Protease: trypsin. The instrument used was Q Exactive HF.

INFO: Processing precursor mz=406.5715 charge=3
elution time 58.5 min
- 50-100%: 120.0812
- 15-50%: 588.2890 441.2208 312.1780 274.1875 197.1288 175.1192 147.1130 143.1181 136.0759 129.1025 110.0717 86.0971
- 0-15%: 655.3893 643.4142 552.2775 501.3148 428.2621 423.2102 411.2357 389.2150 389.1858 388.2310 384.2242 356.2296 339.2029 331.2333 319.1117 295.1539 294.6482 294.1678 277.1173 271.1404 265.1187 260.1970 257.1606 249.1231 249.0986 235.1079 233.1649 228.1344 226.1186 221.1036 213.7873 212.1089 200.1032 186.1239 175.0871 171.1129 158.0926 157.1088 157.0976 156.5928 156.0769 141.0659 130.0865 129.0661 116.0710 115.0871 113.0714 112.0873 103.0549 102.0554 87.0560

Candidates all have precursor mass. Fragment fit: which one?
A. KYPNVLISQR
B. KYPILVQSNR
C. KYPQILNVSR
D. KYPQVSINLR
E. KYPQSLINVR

E
How many b and y ions does each candidate match? 2 for A, 2 for B, 2 for C, 2 for D and 5 for E.

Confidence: very strong
Annotated peaks: {"y1": 175.1192, "y2": 274.1875, "y3": 388.2310, "y4": 501.3148, "b3": 389.2150, "y1-H2O": 157.1088, "y1-NH3": 158.0926, "y2-NH3": 257.1606, "imm(L/I)": 86.0971, "imm(N)": 87.0560, "imm(R-NH3)": 112.0873, "imm(Y)": 136.0759}